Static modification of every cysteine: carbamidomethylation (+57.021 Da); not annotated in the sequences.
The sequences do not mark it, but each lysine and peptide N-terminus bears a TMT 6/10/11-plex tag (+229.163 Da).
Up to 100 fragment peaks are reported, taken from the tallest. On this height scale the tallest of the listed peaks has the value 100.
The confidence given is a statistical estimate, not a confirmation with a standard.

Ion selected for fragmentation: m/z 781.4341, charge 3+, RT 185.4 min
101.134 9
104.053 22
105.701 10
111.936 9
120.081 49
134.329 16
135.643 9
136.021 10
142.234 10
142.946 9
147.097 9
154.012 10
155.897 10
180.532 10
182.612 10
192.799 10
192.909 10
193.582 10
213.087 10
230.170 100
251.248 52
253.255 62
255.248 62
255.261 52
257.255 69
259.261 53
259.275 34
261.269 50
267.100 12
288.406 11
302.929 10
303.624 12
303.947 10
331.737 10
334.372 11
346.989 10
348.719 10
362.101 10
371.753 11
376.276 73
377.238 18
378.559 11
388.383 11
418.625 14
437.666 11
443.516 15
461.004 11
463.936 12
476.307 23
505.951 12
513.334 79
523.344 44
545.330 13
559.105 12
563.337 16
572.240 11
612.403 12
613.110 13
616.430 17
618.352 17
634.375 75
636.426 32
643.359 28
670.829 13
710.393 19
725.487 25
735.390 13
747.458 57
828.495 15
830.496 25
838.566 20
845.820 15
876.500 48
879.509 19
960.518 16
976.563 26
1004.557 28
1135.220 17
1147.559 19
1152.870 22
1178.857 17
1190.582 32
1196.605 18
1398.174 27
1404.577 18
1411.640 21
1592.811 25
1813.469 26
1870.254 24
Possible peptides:
1. FVSALEQFSQPDQLFK: very high
PTMs: only the fixed ones | Share of listed intensity explained: 30% | Bonds covered: 12 of 15 | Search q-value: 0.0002 | Protein match: DNA-dependent protein kinase catalytic subunit (MGAL_10B038026, A0A8B6EEW0) | Neutral mass: 2341.280 Da
Assigned peaks:
120.081,immonium F
230.170,cleaved tag
376.276,y1
377.238,b1
476.307,b2
523.344,y2
545.330,b3-H2O
563.337,b3
634.375,b4
636.426,y3
747.458,b5
876.500,b6
879.509,y5
976.563,y6
1004.557,b7

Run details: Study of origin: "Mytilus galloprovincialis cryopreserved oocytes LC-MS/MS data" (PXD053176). The sample under study is from Mytilus galloprovincialis. Peptides were produced with trypsin as the protease. MS used: LTQ Orbitrap Elite.